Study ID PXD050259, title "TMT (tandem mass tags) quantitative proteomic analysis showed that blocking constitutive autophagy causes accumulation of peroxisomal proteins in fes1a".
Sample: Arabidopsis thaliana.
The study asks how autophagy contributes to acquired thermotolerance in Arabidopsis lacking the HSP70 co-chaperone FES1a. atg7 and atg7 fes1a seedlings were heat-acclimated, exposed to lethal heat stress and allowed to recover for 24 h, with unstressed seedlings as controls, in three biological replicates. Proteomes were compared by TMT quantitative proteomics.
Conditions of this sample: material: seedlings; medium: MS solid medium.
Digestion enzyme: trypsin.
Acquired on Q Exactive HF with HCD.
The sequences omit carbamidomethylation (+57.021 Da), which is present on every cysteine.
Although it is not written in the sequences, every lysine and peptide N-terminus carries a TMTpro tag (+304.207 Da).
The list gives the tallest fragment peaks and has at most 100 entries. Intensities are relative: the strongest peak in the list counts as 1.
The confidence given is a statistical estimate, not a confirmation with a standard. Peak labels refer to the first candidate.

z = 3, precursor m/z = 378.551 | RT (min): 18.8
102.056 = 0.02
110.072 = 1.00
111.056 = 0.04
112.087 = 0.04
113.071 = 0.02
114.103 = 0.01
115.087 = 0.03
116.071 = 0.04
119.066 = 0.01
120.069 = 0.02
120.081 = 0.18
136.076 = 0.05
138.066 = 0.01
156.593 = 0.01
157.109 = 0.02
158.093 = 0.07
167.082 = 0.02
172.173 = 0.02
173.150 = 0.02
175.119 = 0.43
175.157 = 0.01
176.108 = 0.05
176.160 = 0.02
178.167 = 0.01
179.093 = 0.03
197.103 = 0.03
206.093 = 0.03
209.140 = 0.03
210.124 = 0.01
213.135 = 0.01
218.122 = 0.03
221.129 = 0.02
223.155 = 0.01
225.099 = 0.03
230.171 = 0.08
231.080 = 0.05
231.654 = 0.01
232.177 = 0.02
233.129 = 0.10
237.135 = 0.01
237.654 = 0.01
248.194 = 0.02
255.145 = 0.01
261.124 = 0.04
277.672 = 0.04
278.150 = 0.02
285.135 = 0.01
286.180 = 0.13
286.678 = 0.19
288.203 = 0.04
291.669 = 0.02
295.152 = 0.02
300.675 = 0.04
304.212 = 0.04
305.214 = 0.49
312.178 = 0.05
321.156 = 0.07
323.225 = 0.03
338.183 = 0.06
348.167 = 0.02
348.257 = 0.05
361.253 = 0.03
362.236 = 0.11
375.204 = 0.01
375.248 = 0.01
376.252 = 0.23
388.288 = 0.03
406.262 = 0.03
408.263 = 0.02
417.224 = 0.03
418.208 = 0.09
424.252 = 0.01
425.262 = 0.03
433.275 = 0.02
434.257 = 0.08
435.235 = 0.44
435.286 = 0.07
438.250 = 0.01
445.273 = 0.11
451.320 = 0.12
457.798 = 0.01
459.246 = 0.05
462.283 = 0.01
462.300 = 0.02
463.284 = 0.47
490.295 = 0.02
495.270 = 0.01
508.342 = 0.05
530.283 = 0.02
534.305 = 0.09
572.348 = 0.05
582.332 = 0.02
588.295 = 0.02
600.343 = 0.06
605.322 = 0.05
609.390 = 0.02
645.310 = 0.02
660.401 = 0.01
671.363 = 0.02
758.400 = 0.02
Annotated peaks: y1 (175.119), y2 (338.183), y3 (435.235), y3++ (218.122), y4 (534.305), y5 (671.363), y6 (758.400), b1 (376.252), b2 (463.284), b3 (600.343), b3++ (300.675), y1-H2O (157.109), y1-NH3 (158.093), y2-NH3 (321.156), y3-H2O (417.224), y3-NH3 (418.208), b2-H2O (445.273), b3-H2O (582.332), b3-H2O++ (291.669), a1 (348.257), a2 (435.286), a3 (572.348), int(SH-CO) (197.103), int(HV-CO) (209.140), int(SH) (225.099), int(PY-CO) (233.129), int(HV) (237.135), int(PY) (261.124), Imm-H (110.072), Imm-R-NH3 (112.087), Imm-Y (136.076), tag ion (305.214)
Sequence: ASHVPYR [99%]
PTMs: only the fixed ones; Elemental formula: C45[13C]7H81N13[15N]2O13; Monoisotopic mass: 1132.6314 Da; Matched intensity: 65%; Cleavages seen: 6 of 6; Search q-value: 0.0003; Neutral mass: 1132.631 Da